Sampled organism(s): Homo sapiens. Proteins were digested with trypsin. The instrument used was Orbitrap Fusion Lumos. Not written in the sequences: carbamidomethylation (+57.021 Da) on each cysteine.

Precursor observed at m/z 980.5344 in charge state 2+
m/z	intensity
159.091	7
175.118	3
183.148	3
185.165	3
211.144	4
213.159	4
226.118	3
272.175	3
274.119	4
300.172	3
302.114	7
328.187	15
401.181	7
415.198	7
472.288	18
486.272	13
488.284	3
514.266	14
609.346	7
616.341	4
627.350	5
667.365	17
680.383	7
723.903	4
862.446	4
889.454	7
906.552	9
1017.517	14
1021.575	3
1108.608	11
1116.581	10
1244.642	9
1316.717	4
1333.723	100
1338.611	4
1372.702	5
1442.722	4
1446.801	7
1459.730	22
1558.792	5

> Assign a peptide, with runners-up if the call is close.
IVDWLPQSDLLAHPSIR
Confidence in the match: high

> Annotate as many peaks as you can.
{"imm W": 159.091, "y1": 175.118, "int LP-CO": 183.148, "a2": 185.165, "int LP": 211.144, "b2": 213.159, "int PQ": 226.118, "int WL-CO": 272.175, "int DW-CO": 274.119, "int WL": 300.172, "int DW": 302.114, "b3": 328.187, "int VDW": 401.181, "int DWL": 415.198, "y4": 472.288, "a4": 486.272, "b4": 514.266, "y5": 609.346, "b5": 627.350, "y12(2+)": 667.365, "y6": 680.383, "y13(2+)": 723.903, "y8": 906.552, "y9": 1021.575, "y10": 1108.608, "y12": 1333.723, "y13": 1446.801}
Probably co-isolated: MLSAVSQQVQCIQEALR (2+), giving y4 488.284, y5 616.341, y7 889.454, y8 1017.517, y9 1116.581, y10 1244.642, y11 1372.702, y12 1459.730, y13 1558.792